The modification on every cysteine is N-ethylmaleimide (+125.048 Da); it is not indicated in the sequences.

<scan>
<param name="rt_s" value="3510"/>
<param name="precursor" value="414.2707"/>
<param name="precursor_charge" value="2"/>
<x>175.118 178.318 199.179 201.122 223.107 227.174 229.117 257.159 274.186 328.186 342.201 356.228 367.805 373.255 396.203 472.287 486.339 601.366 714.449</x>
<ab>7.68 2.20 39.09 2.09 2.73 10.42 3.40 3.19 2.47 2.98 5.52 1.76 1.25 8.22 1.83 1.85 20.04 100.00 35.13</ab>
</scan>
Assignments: y1+ (175.12), y2+ (274.19), y3+ (373.26), y4+ (486.34), y5+ (601.37), y6+ (714.45), b2+ (227.17), b3+ (342.20), y2-NH3+ (257.16), y3-NH3+ (356.23), a2+ (199.18), internal LD-CO (201.12), internal LD (229.12), internal DIV (328.19)
First choice: ILDIVVR
Chance of being right: 99%
Could also be: -
Precursor mass error: -1.0 ppm
Explained intensity: 96%
Cleavages seen: 6 of 6
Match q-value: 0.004
Termini: one end was not made by the enzyme

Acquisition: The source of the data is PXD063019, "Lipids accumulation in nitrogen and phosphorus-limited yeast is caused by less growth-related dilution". Organisms in this study: Yarrowia lipolytica and Rhodotorula toruloides. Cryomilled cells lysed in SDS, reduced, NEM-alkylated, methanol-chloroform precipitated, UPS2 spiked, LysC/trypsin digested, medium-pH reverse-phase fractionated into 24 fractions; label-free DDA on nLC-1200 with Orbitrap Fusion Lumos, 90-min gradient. Recorded for this sample: strain: IFO0880; material: cells; method: label-free data-dependent acquisition, Orbitrap Fusion Lumos. Proteolysis was carried out with trypsin. Ions fragmented via HCD.